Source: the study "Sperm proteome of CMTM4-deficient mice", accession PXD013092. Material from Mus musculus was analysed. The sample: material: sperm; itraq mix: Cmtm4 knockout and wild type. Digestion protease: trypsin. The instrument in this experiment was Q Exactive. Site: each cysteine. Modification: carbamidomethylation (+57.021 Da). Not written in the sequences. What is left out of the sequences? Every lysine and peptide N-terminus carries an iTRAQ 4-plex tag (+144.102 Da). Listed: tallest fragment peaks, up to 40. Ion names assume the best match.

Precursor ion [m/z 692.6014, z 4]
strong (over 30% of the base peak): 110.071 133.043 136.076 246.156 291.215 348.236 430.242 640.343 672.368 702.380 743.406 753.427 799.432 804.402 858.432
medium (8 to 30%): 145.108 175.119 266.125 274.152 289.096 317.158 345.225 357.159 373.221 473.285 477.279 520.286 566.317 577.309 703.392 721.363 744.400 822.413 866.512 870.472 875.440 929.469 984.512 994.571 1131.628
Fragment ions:
110.071	imm H
133.043	imm C(cam)
136.076	imm Y
145.108	whole tag
246.156	a1
266.125	int HQ
274.152	b1
289.096	int CQ
291.215	y1
345.225	a2
348.236	y2
357.159	int VCP
373.221	b2
477.279	y3
520.286	b3
566.317	y8^2+
577.309	b4
640.343	y4
721.363	b6
744.400	y11^2+
753.427	y5
804.402	b7-H2O
822.413	b7
866.512	y6
875.440	b8-H2O
994.571	y7
1131.628	y8
Match: EVFGSGTACQVCPVHQILYEGK
Match probability: 0.99
Other contenders: none
Calculated monoisotopic mass: 2766.3713 Da | Precursor error: +1.9 ppm | Share of listed intensity explained: 62% | Backbone bonds with an ion: 15 of 21 | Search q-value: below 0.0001 | Protein: Branched-chain-amino-acid aminotransferase, mitochondrial (Bcat2, O35855)